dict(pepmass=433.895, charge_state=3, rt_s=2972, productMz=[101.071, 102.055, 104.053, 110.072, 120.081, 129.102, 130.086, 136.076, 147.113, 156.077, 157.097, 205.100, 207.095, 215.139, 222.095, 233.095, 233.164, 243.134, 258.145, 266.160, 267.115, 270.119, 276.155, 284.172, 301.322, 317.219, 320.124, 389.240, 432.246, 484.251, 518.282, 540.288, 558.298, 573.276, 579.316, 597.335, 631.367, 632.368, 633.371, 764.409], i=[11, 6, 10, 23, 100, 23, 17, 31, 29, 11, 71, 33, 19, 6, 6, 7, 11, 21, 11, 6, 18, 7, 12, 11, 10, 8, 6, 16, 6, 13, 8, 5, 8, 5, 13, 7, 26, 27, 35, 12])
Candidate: SRVQSYFDGIK - 99%
PTMs: none; Molecular formula: C58H90N16O18; Theoretical neutral mass: 1298.6619 Da; Intensity explained: 37%; Cleavages seen: 5 of 10; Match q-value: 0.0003; Protein match: Presenilin-associated rhomboid-like protein, mitochondrial (Parl, Q5XJY4); Location: 124-134; Species: Mus musculus
Marked peaks:
120.081,imm. F
136.076,imm. Y
147.113,y1
129.102,y1-H2O
130.086,y1-NH3
579.316,y5
101.071,imm. Q
558.298,b5
317.219,y3
320.124,internal-FDG
432.246,y4
540.288,b5-H2O

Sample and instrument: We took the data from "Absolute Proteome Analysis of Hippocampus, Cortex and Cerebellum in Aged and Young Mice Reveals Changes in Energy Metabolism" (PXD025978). The sample under study is from Mus musculus. For digestion, trypsin was used. Precursors were fragmented using HCD; instrument: Q Exactive HF.